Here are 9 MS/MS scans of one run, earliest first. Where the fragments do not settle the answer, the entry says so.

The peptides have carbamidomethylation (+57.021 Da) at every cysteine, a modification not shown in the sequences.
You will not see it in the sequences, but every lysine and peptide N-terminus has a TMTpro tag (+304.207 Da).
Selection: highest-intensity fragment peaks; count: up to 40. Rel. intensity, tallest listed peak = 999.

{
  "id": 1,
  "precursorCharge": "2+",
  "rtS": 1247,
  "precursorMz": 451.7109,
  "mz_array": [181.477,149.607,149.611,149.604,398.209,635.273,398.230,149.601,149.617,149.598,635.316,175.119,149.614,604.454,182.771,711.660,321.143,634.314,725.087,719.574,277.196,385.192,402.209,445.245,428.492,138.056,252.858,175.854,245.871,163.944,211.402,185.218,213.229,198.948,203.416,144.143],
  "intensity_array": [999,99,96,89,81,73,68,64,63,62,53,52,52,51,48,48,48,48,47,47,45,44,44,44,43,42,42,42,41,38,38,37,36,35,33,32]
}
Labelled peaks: nothing assigned
Candidate: no confident match
Precursor neutral mass: 901.407 Da

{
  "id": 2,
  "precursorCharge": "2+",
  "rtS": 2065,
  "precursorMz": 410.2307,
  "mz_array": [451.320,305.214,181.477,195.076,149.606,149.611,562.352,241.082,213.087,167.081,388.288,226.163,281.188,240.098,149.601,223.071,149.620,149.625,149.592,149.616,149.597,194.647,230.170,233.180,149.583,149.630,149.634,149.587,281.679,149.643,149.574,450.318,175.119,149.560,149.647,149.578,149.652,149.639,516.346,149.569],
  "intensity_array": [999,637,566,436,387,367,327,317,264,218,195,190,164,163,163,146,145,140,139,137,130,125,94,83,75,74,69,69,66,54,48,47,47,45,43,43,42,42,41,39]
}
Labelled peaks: nothing assigned
Candidate: none found
Precursor neutral mass: 818.447 Da

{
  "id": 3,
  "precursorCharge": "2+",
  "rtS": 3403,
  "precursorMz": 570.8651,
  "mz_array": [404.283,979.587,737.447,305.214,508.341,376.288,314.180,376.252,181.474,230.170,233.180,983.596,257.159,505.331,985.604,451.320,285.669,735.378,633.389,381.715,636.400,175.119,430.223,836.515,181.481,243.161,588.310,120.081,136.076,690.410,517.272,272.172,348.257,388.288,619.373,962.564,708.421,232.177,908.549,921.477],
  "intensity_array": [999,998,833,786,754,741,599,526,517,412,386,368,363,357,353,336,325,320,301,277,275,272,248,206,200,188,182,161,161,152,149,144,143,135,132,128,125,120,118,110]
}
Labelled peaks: nothing assigned
Candidate: no reliable match
Precursor neutral mass: 1139.716 Da

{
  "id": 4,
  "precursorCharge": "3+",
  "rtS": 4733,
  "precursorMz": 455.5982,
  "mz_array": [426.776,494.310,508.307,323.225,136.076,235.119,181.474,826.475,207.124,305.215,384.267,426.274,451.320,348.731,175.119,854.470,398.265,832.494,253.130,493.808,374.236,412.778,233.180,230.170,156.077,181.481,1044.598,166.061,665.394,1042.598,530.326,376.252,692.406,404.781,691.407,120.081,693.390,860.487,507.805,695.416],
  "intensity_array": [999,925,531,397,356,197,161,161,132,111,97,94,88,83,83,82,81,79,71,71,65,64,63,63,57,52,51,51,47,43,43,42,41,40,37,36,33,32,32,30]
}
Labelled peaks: nothing assigned
Candidate: no reliable match
Precursor neutral mass: 1363.773 Da

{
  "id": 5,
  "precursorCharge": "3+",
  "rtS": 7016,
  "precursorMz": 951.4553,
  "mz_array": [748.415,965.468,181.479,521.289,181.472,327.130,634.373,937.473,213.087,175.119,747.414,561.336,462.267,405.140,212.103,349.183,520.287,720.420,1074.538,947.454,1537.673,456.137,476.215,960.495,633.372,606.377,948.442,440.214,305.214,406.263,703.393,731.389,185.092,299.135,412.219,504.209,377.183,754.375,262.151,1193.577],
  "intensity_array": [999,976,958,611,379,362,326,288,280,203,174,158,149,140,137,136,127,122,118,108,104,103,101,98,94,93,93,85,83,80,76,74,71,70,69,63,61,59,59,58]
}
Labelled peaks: nothing assigned
Candidate: none found
Precursor neutral mass: 2851.344 Da

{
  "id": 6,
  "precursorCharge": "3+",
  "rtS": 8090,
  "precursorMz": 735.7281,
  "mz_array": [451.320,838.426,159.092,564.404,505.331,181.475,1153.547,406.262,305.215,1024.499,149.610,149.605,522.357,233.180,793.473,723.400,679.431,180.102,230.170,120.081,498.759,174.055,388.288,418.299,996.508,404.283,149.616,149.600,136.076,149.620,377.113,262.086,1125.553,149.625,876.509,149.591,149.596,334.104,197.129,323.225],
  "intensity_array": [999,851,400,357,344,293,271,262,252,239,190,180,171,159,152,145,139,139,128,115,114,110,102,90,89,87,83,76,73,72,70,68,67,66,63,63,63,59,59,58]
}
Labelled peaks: nothing assigned
Candidate: not identified
Precursor neutral mass: 2204.162 Da

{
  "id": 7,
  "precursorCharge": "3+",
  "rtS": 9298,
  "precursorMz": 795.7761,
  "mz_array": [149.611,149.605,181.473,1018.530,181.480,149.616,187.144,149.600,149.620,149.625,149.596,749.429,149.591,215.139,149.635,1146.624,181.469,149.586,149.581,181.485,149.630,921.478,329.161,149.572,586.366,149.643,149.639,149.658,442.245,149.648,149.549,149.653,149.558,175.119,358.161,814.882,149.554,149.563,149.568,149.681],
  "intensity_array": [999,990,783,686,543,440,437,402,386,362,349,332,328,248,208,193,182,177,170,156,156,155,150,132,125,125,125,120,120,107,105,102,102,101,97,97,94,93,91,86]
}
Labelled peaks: nothing assigned
Candidate: none found
Precursor neutral mass: 2384.306 Da

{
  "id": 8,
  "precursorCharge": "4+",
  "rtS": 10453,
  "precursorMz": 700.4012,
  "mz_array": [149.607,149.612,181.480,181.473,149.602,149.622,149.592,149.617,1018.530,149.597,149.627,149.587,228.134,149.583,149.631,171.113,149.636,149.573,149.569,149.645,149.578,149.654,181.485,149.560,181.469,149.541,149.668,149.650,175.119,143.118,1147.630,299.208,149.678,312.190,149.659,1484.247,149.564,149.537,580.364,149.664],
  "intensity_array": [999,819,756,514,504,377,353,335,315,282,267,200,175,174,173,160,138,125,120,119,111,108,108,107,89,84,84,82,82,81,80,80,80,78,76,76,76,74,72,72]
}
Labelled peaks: nothing assigned
Candidate: not identified
Precursor neutral mass: 2797.576 Da

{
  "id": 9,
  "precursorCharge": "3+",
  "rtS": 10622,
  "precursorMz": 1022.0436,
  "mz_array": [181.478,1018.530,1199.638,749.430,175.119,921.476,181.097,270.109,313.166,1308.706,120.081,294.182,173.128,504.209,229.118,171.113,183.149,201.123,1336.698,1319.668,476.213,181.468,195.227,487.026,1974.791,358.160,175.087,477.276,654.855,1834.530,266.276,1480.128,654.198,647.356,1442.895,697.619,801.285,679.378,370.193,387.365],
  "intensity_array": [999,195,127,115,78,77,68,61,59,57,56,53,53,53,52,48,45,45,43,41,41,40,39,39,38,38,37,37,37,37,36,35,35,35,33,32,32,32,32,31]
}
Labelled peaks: nothing assigned
Candidate: no reliable match
Precursor neutral mass: 3063.109 Da

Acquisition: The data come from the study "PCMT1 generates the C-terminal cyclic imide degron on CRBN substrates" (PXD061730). The study's record names Homo sapiens and Mus musculus. Urea lysis, reduction and alkylation, methanol-chloroform precipitation, Lys-C/trypsin digestion, TMTpro 16-plex labelling, high-pH reverse-phase fractionation into 20 pooled fractions, LC-MS/MS on an Orbitrap Eclipse. Experimental condition: run type: fraction series; material: hippocampus; tmt channels: wild type and Crbn knockout mice (4 each); fraction: 14. Protein cleavage by trypsin. Measured on Orbitrap Eclipse (HCD).